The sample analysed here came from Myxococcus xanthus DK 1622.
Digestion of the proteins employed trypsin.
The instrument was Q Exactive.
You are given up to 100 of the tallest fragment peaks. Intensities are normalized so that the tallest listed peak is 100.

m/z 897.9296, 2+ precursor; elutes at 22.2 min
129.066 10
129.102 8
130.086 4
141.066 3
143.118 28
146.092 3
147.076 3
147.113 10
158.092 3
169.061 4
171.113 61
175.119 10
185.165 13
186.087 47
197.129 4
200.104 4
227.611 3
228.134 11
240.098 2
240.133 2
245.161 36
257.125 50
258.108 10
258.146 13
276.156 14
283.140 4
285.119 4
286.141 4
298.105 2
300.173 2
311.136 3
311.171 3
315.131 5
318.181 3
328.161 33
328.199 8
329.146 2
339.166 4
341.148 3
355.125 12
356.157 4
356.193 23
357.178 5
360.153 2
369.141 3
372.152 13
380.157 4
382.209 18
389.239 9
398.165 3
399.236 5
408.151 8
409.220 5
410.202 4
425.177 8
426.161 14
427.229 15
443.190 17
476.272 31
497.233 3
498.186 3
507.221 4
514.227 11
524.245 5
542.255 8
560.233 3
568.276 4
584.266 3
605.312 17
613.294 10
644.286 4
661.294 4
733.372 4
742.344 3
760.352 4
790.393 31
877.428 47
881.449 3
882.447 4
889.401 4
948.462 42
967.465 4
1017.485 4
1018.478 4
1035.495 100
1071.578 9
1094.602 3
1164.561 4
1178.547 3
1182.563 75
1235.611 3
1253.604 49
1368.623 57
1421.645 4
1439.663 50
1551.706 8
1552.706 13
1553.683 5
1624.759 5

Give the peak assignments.
129.066 → internal AG
129.102 → y1-18
130.086 → y1-17
143.118 → a2
147.113 → y1
158.092 → internal GQ-28
171.113 → b2
186.087 → internal GQ
200.104 → internal QA
228.134 → b3
240.098 → internal QE-18
257.125 → internal AGQ
258.108 → internal QE
258.146 → y2-18
276.156 → y2
315.131 → internal QAD
328.161 → internal AGQA
328.199 → a4
339.166 → b4-17
356.193 → b4
372.152 → internal GQAD
389.239 → y3
399.236 → a5
409.220 → b5-18
410.202 → b5-17
427.229 → b5
476.272 → y4
524.245 → b6-18
542.255 → b6
605.312 → y5
613.294 → b7
733.372 → y6
742.344 → b8-18
790.393 → y7
877.428 → y8
948.462 → y9
1017.485 → y10-18
1018.478 → y10-17
1035.495 → y10
1164.561 → y11-18
1182.563 → y11
1253.604 → y12
1368.623 → y13
1421.645 → y14-18
1439.663 → y14
1624.759 → y16

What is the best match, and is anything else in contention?
VAGQADAFSASGQESIEK, 99%

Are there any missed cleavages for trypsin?
No site was missed.